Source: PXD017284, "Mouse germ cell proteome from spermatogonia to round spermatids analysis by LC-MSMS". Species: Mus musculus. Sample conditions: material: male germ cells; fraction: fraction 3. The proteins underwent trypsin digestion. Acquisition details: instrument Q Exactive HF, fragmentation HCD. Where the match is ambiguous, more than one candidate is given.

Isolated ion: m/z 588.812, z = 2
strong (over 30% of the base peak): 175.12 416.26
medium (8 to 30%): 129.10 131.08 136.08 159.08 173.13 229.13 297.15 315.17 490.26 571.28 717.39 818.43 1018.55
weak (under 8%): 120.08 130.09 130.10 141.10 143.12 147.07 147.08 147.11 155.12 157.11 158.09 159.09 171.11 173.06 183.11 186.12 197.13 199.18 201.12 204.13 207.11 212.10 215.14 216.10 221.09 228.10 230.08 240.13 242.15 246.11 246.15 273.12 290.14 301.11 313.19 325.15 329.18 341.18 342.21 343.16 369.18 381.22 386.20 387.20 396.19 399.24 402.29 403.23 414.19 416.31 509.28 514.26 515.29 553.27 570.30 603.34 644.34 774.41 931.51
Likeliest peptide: SASITNLSLDR (99%)
Modified residues: none
Formula: C48H85N15O19
Theoretical neutral mass: 1175.6146 Da
Share of listed intensity explained: 39%
Cleavages seen: 9 of 10
Source protein: 1-phosphatidylinositol 3-phosphate 5-kinase (Pikfyve, Q9Z1T6)
Organism: Mus musculus
Peak assignments: 175.12 = y1 | 290.14 = y2 | 403.23 = y3 | 490.26 = y4 | 603.34 = y5 | 717.39 = y6 | 818.43 = y7 | 931.51 = y8 | 1018.55 = y9 | 159.08 = b2 | 246.11 = b3 | 157.11 = y1-H2O | 158.09 = y1-NH3 | 273.12 = y2-NH3 | 386.20 = y3-NH3 | 228.10 = b3-H2O | 341.18 = b4-H2O | 131.08 = a2 | 297.15 = int NLS-H2O | 315.17 = int NLS